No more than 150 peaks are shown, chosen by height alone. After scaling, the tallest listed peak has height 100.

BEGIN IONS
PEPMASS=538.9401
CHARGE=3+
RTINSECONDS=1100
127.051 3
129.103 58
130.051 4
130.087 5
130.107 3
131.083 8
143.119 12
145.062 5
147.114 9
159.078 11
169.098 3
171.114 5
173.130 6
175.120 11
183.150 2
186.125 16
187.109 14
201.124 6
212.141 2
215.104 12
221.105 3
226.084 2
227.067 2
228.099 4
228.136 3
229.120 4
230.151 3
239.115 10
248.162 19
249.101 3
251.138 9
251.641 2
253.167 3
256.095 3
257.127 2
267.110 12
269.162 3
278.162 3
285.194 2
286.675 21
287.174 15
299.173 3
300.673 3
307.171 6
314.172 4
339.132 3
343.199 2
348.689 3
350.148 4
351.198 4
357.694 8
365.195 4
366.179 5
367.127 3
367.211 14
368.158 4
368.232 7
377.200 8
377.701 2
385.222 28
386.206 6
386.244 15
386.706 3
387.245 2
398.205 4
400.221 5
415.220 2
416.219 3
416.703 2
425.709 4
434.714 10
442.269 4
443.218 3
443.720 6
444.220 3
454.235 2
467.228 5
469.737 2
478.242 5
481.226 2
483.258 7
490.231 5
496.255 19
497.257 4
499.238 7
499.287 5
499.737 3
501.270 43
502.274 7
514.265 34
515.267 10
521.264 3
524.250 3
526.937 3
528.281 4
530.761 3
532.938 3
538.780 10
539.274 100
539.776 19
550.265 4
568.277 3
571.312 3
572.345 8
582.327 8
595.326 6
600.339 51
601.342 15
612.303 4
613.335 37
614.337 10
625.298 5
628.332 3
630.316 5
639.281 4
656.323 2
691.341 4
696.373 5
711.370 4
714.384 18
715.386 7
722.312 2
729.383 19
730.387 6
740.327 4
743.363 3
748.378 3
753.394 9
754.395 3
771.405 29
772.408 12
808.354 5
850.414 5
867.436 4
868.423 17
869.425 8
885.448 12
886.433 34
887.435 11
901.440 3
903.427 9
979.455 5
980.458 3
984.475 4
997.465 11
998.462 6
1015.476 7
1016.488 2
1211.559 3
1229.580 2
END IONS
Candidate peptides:
* TGKVDVEN[Deamidated]GTVEHTK (very likely)
Chemical formula: C67H111N19O27
Calculated mass: 1613.7897 Da
Precursor error: +5.4 ppm
Bond coverage: 12 of 14
Protein: Protein 4.1 homolog isoform X1 (LOC113494423, A0A7E5VJS5)
Annotated peaks:
mz,ion
129.103,y1-18
130.087,y1-17
130.107,y1-18 iso1
131.083,a2
147.114,y1
159.078,b2
173.130,int. TV-28
186.125,int. GK
187.109,int. VD-28
201.124,int. TV
215.104,int. VD
221.105,int. HT-18
229.120,int. VE
230.151,y2-18
239.115,int. HT
248.162,y2
249.101,int. EH-18
251.138,b5(2+)
251.641,b5(2+) iso1
267.110,int. EH
269.162,b3-18
285.194,int. GKV
300.673,b6(2+)
307.171,y5(2+)
314.172,int. VDV
343.199,int. KVD
348.689,y6-18(2+)
350.148,int. EHT-18
357.694,y6(2+)
365.195,b7(2+)
366.179,int. VEH
367.211,y3-18
368.158,int. EHT
368.232,b4-18
377.200,y7-18(2+)
377.701,y7-18(2+) iso1
385.222,y3
386.206,y7(2+)
386.244,b4
386.706,y7(2+) iso1
387.245,b4 iso1
400.221,int. GKVD
434.714,y8-18(2+)
442.269,int. KVDV
443.218,int. VDVE
443.720,y8(2+)
444.220,y8(2+) iso1
467.228,int. TVEH
483.258,b5-18
496.255,y4-18
497.257,y4-18 iso1
499.238,y9-18(2+)
499.737,y9-18(2+) iso1
501.270,b5
502.274,b5 iso1
514.265,y4
515.267,y4 iso1
532.938,p-18(3+)
572.345,a6
582.327,b6-18
595.326,y5-18
600.339,b6
601.342,b6 iso1
613.335,y5
614.337,y5 iso1
696.373,y6-18
711.370,b7-18
714.384,y6
715.386,y6 iso1
729.383,b7
730.387,b7 iso1
748.378,y14-18(2+)
753.394,y7-18
754.395,y7-18 iso1
771.405,y7
772.408,y7 iso1
868.423,y8-18
869.425,y8-18 iso1
886.433,y8
887.435,y8 iso1
901.440,b9
984.475,b10-18
997.465,y9-18
998.462,y9-18 iso1
1015.476,y9
1016.488,y9 iso1
1211.559,y11-18
1229.580,y11

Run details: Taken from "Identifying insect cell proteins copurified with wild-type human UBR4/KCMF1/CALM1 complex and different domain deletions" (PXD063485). Material from Trichoplusia ni was analysed. Recorded for this sample: strain: High Five cells; material: purified recombinant human UBR4/KCMF1/CALM1 complex with copurified insect proteins; extract: HisTrap affinity and size-exclusion purification. For digestion, trypsin was used. Instrument = Orbitrap Exploris 480; fragmentation = HCD.